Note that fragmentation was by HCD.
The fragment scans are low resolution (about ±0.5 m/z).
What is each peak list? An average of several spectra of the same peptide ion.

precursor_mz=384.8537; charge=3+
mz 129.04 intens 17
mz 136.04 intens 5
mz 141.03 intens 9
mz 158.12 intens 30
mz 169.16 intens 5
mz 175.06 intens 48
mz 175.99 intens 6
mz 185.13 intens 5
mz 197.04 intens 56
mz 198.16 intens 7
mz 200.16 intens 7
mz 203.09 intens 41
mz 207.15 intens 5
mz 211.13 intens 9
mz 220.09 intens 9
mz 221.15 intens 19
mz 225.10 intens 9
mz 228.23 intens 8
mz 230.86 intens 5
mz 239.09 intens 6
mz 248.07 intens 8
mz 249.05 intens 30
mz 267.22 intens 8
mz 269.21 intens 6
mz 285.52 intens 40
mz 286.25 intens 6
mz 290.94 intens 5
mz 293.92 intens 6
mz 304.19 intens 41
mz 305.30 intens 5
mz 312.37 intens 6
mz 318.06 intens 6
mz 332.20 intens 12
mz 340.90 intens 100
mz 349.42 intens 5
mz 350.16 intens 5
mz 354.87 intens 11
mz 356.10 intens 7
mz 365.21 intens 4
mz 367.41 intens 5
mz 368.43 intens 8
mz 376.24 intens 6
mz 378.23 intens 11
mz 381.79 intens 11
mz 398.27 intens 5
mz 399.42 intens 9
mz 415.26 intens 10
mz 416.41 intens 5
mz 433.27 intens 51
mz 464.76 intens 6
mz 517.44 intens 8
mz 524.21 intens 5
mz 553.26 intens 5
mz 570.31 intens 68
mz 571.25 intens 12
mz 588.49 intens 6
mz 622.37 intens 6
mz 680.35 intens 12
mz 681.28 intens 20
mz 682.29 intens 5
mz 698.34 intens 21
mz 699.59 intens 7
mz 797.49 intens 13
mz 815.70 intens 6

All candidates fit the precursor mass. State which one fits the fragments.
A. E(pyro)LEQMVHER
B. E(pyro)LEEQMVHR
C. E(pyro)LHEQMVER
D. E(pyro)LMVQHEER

E(pyro)LMVQHEER, labeled D. Per candidate, the matched b and y ions number 5 for A, 4 for B, 5 for C and 12 for D.

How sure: very strong
Peak annotations: 570.31 y4; 197.04 a2; 433.27 y3; 175.06 y1; 304.19 y2; 285.52 y4^2+; 158.12 y1-NH3; 698.34 y5; 681.28 y5-NH3; 797.49 y6; 571.25 y4 iso1; 680.35 y5-H2O; 415.26 y3-H2O; 225.10 b2; 399.42 y6^2+; 228.23 b4^2+; 464.76 y7^2+; 682.29 y5-NH3 iso1; 207.15 b2-H2O; 553.26 y4-NH3